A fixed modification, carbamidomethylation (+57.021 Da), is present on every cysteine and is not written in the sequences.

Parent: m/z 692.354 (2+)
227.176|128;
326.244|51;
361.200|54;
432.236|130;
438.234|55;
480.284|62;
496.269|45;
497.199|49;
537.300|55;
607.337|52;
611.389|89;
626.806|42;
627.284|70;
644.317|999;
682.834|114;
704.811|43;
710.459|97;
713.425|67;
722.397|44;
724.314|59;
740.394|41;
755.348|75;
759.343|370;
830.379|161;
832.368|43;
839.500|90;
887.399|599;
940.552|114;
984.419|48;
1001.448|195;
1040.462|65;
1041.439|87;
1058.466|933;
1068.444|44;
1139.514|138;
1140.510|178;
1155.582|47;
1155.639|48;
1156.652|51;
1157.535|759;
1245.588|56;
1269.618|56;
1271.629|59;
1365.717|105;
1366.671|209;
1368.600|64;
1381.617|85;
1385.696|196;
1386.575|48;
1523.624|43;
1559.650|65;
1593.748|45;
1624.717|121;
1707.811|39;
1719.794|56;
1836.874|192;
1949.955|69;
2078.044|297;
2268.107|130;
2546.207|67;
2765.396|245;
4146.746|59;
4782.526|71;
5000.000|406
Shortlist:
- ILVGNGADPDAWR (confidence 0.99)
Mods: none
Calculated mass: 1382.6943 Da
Backbone bonds with an ion: 9 of 12
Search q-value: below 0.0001
Precursor neutral mass: 1382.693 Da
Order taken from the database: P9-D10, W12-R13
Marked peaks: 361.200 [y2], 432.236 [y3], 644.317 [y5], 759.343 [y6], 830.379 [y7], 887.399 [y8], 1001.448 [y9], 1058.466 [y10], 1157.535 [y11], 227.176 [b2], 326.244 [b3], 740.394 [b8], 627.284 [y5-NH3], 984.419 [y9-NH3], 1040.462 [y10-H2O], 1041.439 [y10-NH3], 1139.514 [y11-H2O], 1140.510 [y11-NH3], 626.806 [y12-H2O(2+)], 480.284 [b5-NH3], 537.300 [b6-NH3]

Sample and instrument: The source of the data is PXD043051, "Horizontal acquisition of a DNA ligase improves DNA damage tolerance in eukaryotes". The sample material stems from Adineta vaga. Sample conditions: material: whole animal soluble protein extract. Proteolysis: trypsin. Analysis was carried out on timsTOF Pro.